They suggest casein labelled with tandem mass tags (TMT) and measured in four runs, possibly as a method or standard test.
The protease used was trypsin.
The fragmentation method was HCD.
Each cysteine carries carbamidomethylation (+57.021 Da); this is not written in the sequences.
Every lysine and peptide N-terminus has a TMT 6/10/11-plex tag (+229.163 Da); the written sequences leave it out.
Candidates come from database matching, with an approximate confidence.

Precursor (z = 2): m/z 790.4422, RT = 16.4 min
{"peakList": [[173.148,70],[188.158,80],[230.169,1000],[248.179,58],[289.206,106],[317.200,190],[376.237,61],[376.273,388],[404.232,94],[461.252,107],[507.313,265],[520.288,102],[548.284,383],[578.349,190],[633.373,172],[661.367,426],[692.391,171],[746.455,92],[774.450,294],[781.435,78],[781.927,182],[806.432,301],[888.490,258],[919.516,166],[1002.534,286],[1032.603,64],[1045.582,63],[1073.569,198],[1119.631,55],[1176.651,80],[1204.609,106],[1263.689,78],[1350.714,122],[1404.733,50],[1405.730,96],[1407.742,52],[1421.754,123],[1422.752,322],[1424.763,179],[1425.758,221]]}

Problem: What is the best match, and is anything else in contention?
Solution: SSGSLLNNAMK
Confidence in the match: firm
Not ruled out: n/a

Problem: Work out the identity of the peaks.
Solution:
376.273 → y1
507.313 → y2
578.349 → y3
692.391 → y4
806.432 → y5
919.516 → y6
1032.603 → y7
1119.631 → y8
1176.651 → y9
1263.689 → y10
317.200 → b1
404.232 → b2
461.252 → b3
548.284 → b4
661.367 → b5
774.450 → b6
888.490 → b7
1002.534 → b8
1073.569 → b9
1204.609 → b10
289.206 → a1
376.237 → a2
520.288 → a4
633.373 → a5
746.455 → a6
1045.582 → a9
781.435 → precursor-H2O++
781.927 → precursor-NH3++
230.169 → whole tag

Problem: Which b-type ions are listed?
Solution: b1, b2, b3, b4, b5, b6, b7, b8, b9 and b10.

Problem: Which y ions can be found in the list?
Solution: y1, y2, y3, y4, y5, y6, y7, y8, y9 and y10.

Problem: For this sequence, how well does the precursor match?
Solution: -6.8 ppm, based on a calculated m/z of 790.4475.

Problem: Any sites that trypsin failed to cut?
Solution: The peptide contains none.